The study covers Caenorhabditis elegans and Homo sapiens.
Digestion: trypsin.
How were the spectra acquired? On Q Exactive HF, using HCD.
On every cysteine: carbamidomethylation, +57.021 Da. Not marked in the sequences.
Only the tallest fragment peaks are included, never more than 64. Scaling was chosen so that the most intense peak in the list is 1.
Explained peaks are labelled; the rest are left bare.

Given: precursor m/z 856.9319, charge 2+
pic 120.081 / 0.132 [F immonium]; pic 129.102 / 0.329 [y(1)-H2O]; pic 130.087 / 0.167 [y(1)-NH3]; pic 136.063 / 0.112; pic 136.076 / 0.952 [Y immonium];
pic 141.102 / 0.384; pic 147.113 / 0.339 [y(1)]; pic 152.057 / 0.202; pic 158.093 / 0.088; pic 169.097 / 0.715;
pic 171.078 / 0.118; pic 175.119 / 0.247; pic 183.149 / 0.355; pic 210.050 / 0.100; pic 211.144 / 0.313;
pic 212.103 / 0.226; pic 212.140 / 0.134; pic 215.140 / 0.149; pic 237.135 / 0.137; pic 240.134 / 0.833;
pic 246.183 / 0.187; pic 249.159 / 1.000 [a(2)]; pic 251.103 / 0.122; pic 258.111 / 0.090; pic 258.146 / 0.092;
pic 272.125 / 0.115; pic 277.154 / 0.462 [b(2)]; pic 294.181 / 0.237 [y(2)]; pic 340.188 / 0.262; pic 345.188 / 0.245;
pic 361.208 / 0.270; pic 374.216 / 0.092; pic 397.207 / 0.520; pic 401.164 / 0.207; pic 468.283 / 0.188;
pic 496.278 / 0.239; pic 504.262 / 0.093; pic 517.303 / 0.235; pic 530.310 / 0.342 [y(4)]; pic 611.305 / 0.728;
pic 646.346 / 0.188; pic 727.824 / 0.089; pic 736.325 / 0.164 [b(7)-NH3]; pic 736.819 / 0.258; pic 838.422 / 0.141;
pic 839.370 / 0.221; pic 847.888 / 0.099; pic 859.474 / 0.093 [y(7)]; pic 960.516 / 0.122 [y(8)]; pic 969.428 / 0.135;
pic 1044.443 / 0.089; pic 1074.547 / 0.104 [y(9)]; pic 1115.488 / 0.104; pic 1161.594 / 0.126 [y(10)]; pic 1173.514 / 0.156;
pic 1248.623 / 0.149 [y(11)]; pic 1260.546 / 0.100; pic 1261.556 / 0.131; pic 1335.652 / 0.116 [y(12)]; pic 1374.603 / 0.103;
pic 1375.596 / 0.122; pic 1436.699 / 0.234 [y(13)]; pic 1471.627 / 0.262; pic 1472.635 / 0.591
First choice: YLTSSSNTETVHVFK
Confidence in the match: 0.99
Elemental formula: C76H117N19O26 | Monoisotopic mass: 1711.8417 Da | Precursor error: +4.4 ppm | Explained intensity: 32% | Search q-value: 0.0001 | Protein: Autophagy-related protein 18 (atg-18, O16466) | Order not fixed by the main ion series: Y1-L2, E9-V11, H12-V13